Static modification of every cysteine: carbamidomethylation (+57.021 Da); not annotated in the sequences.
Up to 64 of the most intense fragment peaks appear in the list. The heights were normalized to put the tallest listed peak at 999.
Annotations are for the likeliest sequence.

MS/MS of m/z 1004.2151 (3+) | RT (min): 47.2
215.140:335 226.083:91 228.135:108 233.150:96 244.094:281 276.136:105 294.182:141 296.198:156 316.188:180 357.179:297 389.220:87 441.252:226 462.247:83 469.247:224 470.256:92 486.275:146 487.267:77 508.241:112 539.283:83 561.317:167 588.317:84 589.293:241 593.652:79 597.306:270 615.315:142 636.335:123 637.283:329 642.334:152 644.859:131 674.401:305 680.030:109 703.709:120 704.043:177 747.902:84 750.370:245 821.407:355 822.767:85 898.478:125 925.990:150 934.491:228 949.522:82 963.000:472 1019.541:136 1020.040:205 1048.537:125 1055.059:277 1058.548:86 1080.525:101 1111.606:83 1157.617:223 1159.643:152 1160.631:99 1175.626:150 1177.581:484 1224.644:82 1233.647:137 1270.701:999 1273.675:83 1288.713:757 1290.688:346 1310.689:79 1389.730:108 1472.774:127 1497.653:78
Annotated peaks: 215.140 y2-H2O; 226.083 internal NE-H2O; 228.135 internal QV; 233.150 y2; 244.094 internal NE; 276.136 internal FQ; 316.188 y3-H2O; 357.179 internal LNE; 389.220 internal LFQ; 462.247 internal PQVH; 469.247 b4-H2O; 486.275 internal PLFQ; 508.241 internal PPPSE; 561.317 internal PQVHV; 588.317 b10 2+; 597.306 b5-H2O; 615.315 b5; 637.283 internal PPPSEE; 644.859 b11 2+; 674.401 internal PQVHVL; 898.478 b16 2+; 963.000 b17 2+; 1019.541 b18 2+; 1020.040 b18 2+ iso1; 1055.059 b19 2+; 1058.548 b9-H2O; 1111.606 b20 2+; 1157.617 b10-H2O; 1175.626 b10; 1270.701 b11-H2O; 1288.713 b11
Putative peptide: EPLFQPQVHVLPPPSEELALNELVTLT, highly likely, 90%
Modified residues: none
Calculated mass: 3009.6063 Da
Precursor error: +5.7 ppm
Explained intensity: 59%
Cleavages seen: 9 of 26

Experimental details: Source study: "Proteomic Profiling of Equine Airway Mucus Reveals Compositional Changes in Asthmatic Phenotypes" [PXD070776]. Source organism: Equus caballus. Experimental condition: material: airway mucus from bronchoalveolar lavage fluid; extract: Alcian Blue precipitated mucus pellet, FASP tryptic digest. Digest: trypsin. Fragmentation by HCD; spectra measured on Q Exactive HF.